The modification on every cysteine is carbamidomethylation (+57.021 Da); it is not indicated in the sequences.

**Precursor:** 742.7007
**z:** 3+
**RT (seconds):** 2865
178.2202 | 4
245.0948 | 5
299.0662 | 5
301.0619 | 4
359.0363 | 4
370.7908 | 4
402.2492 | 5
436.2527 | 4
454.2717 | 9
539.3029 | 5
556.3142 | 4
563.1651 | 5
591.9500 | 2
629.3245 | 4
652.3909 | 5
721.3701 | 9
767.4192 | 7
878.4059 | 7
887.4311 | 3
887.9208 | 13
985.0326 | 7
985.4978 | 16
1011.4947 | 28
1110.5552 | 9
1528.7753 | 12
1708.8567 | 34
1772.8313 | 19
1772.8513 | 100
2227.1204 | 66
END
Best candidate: (+42.01)-SKPVPM(+15.99)SPSFVDEDLHNLR
P(correct): 0.98
Modified residues: acetylation on the N-terminus and oxidation on M6; Molecular formula: C97H152N26O32S; Explained intensity: 31%; Neutral mass: 2225.080 Da; Residues whose order the peaks leave open: S1-V4, P5-M6, P8-S9, D12-E13, N17-R19
Assigned peaks:
ion	m/z
y(8)	1011.4947
y(15)	1772.8313
y(13)	1528.7753
b(4)	454.2717
y(12)++	721.3701
y(9)	1110.5552
y(15)-NH3++	878.4059
y(6)	767.4192
y(3)	402.2492
y(5)	652.3909
y(4)	539.3029
y(10)++	629.3245
b(4)-H2O	436.2527

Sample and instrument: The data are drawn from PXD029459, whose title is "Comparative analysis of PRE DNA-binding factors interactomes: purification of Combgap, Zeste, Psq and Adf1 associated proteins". Sample origin: Drosophila melanogaster. Conditions of this sample: strain: S2 cells; material: nuclear extract; extract: immunoprecipitation eluate. The protease used was trypsin. Spectra were acquired on Orbitrap Fusion Lumos.